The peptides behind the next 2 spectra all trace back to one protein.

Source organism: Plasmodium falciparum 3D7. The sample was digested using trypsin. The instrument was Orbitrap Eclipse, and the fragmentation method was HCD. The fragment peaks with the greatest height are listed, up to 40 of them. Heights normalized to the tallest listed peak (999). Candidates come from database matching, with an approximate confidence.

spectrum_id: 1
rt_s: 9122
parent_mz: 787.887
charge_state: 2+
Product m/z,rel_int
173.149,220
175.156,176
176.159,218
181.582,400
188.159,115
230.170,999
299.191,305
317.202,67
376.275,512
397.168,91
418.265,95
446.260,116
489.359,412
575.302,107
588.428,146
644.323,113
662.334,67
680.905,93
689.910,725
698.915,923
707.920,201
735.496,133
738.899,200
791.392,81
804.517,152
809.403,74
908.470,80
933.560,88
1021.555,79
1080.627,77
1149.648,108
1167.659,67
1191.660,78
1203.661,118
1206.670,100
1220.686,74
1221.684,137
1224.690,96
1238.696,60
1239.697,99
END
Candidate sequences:
1. [TMT6plex]-S[Phospho]FES[Phospho]FVLK[TMT6plex] - almost certain, 99%
Annotation:
mz,ion
376.28,y1
489.36,y2
588.43,y3
735.50,y4
397.17,b1
804.52,y5-H3PO4
933.56,y6-H3PO4
1080.63,y7-H3PO4
446.26,b2-H3PO4
575.30,b3-H3PO4
738.90,p-H3PO4^2+
230.17,whole tag

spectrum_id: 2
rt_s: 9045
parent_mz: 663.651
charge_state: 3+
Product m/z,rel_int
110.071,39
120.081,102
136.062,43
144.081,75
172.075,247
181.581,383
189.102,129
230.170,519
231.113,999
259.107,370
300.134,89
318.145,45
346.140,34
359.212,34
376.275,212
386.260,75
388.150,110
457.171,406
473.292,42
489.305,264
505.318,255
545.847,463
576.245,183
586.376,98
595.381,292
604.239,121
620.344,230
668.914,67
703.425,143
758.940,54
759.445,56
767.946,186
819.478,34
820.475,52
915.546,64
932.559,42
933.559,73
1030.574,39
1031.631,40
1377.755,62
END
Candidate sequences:
1. [Acetyl]-S[Phospho]FES[Phospho]FVLK[TMT6plex]DEK[TMT6plex] - almost certain, 99%
Annotation:
mz,ion
376.28,y1
505.32,y2
620.34,y3
489.31,y4^2+
545.85,y5^2+
595.38,y6^2+
668.91,y7^2+
586.38,y6-H2O^2+
703.43,y8-H3PO4^2+
767.95,y9-H3PO4^2+
259.11,b2-H3PO4
388.15,b3-H3PO4
473.29,internal K[TMT6plex]D
120.08,imm F
230.17,whole tag

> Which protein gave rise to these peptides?
Magnesium transporter (PF3D7_1304200.1, A0A143ZWJ6).

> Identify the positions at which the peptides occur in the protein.
SFESFVLK (2-9), SFESFVLKDEK (2-12).

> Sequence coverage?
The peptides include 11 of the 468 residues of the protein (2%).